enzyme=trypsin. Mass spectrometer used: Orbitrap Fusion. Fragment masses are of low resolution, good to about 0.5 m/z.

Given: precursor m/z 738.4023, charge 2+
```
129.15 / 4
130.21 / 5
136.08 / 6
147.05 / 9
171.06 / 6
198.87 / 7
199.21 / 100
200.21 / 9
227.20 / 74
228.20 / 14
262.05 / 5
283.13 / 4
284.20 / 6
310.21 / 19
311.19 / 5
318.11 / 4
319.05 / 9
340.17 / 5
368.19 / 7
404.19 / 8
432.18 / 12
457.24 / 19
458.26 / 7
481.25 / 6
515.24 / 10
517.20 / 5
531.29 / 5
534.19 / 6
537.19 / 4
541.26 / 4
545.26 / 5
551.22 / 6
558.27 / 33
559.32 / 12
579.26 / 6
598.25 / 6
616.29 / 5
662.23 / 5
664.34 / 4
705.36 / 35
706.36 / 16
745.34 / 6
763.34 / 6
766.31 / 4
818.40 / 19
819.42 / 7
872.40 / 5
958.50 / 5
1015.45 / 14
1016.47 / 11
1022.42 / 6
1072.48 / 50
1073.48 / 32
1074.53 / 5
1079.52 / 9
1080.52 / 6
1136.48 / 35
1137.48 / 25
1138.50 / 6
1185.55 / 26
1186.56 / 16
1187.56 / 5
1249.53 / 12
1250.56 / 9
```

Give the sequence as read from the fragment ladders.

From precursor m/z 738.4023 and charge 2+, the neutral mass comes to 1474.790 Da.

From a start of water plus a proton (19.018), the y ions read from the C-terminal end:
y1 147.05: +128.03 = K/Q
y2 310.21: +163.16 = Y
y3 457.24: +147.03 = F
y4 558.27: +101.03 = T
y5 705.36: +147.09 = F
y6 818.40: +113.04 = L/I
y8 1022.42: +204.02 = possibly F + G, or G + M(+15.99) (order not shown)
y9 1079.52: +57.10 = G
y10 1136.48: +56.96 = G
y11 1249.53: +113.05 = L/I
From the last y ion to the intact peptide (MH+): 226.27 = possibly E + P, or L/I + L/I (order not shown)

From the N-terminus, the b series, with one proton (1.007) as its origin:
b2 227.20: +226.19 = possibly E + P, or L/I + L/I (order not shown)
b3 340.17: +112.97 = L/I

From these steps alone: <226.19>LGG<204.02>LFTFY(K/Q). Each L may be isoleucine.

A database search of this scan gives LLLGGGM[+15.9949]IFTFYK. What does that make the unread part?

226.19: LL, 226.168 by calculation
204.02: GM[+15.9949], 204.057 by calculation
The peptide's calculated mass is 1474.789 Da.

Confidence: 0.99
Assignments: y1-H2O (129.15), Imm-Y (136.08), y1 (147.05), a2 (199.21), b2 (227.20), y2 (310.21), b3 (340.17), y3 (457.24), y3 M+1 (458.26), y9-H2O(2+) (531.29), y4-NH3 (541.26), y4 (558.27), y4 M+1 (559.32), y5 (705.36), y5 M+1 (706.36), y6 (818.40), y6 M+1 (819.42), y8 (1022.42), y9 (1079.52), y9 M+1 (1080.52), y10 (1136.48), y10 M+1 (1137.48), y11 (1249.53), y11 M+1 (1250.56)